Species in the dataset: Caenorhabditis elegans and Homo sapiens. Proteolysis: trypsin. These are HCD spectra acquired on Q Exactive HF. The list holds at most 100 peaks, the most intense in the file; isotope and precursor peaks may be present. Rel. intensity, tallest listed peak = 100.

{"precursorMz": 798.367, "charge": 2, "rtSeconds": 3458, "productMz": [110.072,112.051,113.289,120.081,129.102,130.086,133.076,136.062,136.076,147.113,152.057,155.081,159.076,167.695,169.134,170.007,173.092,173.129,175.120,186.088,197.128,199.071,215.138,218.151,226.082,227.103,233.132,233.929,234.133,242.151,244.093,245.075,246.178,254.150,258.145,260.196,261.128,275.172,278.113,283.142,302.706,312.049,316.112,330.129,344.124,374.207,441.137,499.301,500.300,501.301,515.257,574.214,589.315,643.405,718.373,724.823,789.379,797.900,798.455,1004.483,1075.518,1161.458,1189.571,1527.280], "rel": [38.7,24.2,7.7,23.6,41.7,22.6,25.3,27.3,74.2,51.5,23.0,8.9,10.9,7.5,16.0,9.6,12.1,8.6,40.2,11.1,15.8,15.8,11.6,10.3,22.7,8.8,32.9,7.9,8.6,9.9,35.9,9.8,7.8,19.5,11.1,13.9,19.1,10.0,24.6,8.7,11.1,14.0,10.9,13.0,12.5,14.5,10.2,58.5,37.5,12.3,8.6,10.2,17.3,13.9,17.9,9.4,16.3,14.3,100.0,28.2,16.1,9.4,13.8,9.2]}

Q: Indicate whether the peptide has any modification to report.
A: No, none to report.

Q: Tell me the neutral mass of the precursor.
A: 1594.719 Da = 2 × (m/z − 1.00728).

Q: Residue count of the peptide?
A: 14 residues long.

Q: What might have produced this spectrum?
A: ENYNATNAEAEELK
Assignment confidence: near certain, 99%

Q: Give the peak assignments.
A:
147.113  y1 +K
260.196  y2 +L
589.315  y5 +AEE
718.373  y6 +E
1004.483  y9 +TNA
1075.518  y10 +A
1189.571  y11 +N
244.093  b2 +EN
129.102  y1-H2O
130.086  y1-NH3
724.823  y13-H2O++
226.082  b2-H2O
574.214  b5-H2O
330.129  int(EAE)
136.076  immonium Y

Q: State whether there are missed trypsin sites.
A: No.

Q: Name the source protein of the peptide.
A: Rho GTPase-activating protein 26 (CELE_T04C9.1, H2KZV6, Caenorhabditis elegans), residues 237 to 250.

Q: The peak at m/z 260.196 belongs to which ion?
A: What appears at m/z 260.196 is y2, namely the last 2 residues (LK), charge 1+.

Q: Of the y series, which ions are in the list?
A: y1, y2, y5, y6, y9, y10 and y11.